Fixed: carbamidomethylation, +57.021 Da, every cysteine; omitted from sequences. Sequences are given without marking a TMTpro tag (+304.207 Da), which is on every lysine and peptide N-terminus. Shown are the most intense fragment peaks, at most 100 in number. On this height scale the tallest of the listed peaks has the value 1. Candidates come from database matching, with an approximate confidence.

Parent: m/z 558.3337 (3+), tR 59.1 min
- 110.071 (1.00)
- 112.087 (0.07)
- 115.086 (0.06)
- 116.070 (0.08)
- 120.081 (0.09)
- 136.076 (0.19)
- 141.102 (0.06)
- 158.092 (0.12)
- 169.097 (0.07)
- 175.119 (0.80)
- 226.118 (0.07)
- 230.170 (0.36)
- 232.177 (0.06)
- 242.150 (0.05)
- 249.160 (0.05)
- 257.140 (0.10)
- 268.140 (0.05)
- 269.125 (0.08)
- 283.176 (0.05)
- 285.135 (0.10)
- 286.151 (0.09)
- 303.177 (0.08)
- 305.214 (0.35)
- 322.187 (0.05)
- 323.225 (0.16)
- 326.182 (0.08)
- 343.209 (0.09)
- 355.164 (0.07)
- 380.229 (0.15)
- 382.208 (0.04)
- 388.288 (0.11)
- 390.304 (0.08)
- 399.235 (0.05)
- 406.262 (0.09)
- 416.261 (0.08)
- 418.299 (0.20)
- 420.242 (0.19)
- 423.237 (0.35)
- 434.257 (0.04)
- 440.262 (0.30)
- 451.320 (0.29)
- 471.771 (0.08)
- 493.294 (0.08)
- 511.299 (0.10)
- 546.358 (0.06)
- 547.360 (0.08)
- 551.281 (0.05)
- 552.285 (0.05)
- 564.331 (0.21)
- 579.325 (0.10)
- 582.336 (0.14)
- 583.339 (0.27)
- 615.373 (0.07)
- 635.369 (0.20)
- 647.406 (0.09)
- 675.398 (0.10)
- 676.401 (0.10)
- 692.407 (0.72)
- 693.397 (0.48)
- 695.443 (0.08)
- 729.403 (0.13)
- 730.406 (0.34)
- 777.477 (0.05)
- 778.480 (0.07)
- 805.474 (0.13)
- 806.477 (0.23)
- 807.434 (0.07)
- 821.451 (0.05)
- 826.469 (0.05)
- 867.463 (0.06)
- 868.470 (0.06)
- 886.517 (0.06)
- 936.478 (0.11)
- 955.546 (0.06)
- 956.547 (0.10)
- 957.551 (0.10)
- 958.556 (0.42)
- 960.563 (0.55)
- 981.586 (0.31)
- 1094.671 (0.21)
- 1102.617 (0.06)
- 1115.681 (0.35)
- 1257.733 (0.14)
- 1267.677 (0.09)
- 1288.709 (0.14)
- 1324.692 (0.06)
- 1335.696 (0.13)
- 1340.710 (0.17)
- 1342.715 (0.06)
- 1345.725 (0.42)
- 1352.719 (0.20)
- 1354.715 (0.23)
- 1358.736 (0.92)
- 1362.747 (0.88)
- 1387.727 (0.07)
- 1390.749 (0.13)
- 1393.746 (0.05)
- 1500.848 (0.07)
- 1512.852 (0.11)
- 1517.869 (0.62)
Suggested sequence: KEDLYLQR, probability 99%
Modified residues: only the fixed ones
Molecular formula: C63[13C]14H127N15[15N]4O21
Theoretical neutral mass: 1671.9805 Da
Mass error: -0.7 ppm
Share of listed intensity explained: 20%
Protein's organism: Mus musculus
Measured neutral mass: 1671.979 Da
Assignments:
- 175.119: y(1)
- 303.177: y(2)
- 416.261: y(3)
- 579.325: y(4)
- 692.407: y(5)
- 807.434: y(6)
- 936.478: y(7)
- 981.586: b(3)
- 1094.671: b(4)
- 1257.733: b(5)
- 158.092: y(1)-NH3
- 286.151: y(2)-NH3
- 399.235: y(3)-NH3
- 112.087: imm R-NH3
- 136.076: imm Y
- 305.214: intact tag

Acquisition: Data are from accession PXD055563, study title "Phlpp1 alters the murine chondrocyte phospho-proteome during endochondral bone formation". Organism: Mus musculus. Conditions of this sample: material: chondrocytes; extract: total protein (unenriched); fraction: 07. The digestion used trypsin. MS used: Orbitrap Fusion Lumos.